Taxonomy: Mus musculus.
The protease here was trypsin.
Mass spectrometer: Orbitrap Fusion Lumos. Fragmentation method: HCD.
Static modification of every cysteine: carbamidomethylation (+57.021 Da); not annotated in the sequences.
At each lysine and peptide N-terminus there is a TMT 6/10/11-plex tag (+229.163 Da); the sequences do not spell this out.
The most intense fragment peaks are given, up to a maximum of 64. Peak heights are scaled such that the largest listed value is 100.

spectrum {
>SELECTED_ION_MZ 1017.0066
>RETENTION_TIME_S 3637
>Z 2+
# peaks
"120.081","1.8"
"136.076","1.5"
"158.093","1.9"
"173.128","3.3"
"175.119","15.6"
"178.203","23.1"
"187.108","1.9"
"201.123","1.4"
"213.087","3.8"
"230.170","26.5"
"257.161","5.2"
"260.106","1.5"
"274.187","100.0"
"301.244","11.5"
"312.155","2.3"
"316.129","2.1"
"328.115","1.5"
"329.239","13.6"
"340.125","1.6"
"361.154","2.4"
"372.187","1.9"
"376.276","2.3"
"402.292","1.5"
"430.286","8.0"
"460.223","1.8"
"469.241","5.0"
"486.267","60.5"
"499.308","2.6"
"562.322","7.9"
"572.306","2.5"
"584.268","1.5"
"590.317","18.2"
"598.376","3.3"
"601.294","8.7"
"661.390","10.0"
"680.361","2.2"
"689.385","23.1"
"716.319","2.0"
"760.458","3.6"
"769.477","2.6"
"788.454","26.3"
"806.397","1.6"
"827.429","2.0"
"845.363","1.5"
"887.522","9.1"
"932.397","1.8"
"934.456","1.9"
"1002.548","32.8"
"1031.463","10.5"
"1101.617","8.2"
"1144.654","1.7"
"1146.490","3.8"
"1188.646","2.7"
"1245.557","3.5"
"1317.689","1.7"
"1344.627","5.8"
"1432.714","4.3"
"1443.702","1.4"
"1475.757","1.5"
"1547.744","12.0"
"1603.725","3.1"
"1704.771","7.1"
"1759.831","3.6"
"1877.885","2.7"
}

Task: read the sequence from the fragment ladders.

The precursor at m/z 1017.0066, charge 2+, has a neutral mass of 2031.999 Da.

In the y series, reading runs from the C-terminus and begins at water plus a proton (19.018):
y1 175.119: +156.101 = R
y2 274.187: +99.068 = V
y4 486.267: +212.080 = maybe D + P; order not shown
y5 601.294: +115.027 = D
y6 716.319: +115.025 = D
y7 845.363: +129.044 = E
y8 932.397: +87.034 = S
y9 1031.463: +99.066 = V
y10 1146.490: +115.027 = D
y11 1245.557: +99.067 = V
y12 1344.627: +99.070 = V
y13 1443.702: +99.075 = V
y14 1603.725: +160.023 = C(+57.02)
y15 1704.771: +101.046 = T
How far from the last y ion to MH+? 328.23 = V with the terminal +229.16

b series, read from the N-terminus, starting from a proton (1.007):
b1 329.239: +328.232 = V with the terminal +229.16
b2 430.286: +101.047 = T
b3 590.317: +160.031 = C(+57.02)
b4 689.385: +99.068 = V
b5 788.454: +99.069 = V
b6 887.522: +99.068 = V
b7 1002.548: +115.026 = D
b8 1101.617: +99.069 = V
b9 1188.646: +87.029 = S
b10 1317.689: +129.043 = E
b11 1432.714: +115.025 = D
b12 1547.744: +115.030 = D
b14 1759.831: +212.087 = maybe D + P; order not shown
Gap from the last b ion to MH+ - H2O: 255.16 = maybe R + V; order not shown

Putting the steps together: VTCVVVDVSEDD[212.087 Da]VR. This is not a full sequence.

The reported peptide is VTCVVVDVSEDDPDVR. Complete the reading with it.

PD accounts for the 212.087 gap (calc. 212.080).
Peptide mass: 2031.999 Da (calculated).

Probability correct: 0.99
Marked peaks: [(158.093, "y1-NH3+"), (175.119, "y1+"), (187.108, "internal VS"), (213.087, "internal DP"), (230.170, "cleaved tag"), (257.161, "y2-NH3+"), (260.106, "internal CV"), (274.187, "y2+"), (301.244, "a1+"), (312.155, "internal PDV"), (328.115, "internal DDP"), (329.239, "b1+"), (361.154, "internal TCV"), (372.187, "y3-NH3+"), (402.292, "a2+"), (430.286, "b2+"), (460.223, "internal TCVV"), (469.241, "y4-NH3+"), (486.267, "y4+"), (562.322, "a3+"), (572.306, "b3-H2O+"), (584.268, "y5-NH3+"), (590.317, "b3+"), (601.294, "y5+"), (661.390, "a4+"), (689.385, "b4+"), (716.319, "y6+"), (760.458, "a5+"), (788.454, "b5+"), (845.363, "y7+"), (887.522, "b6+"), (932.397, "y8+"), (1002.548, "b7+"), (1031.463, "y9+"), (1101.617, "b8+"), (1146.490, "y10+"), (1188.646, "b9+"), (1245.557, "y11+"), (1317.689, "b10+"), (1344.627, "y12+"), (1432.714, "b11+"), (1443.702, "y13+"), (1547.744, "b12+"), (1603.725, "y14+"), (1704.771, "y15+"), (1759.831, "b14+")]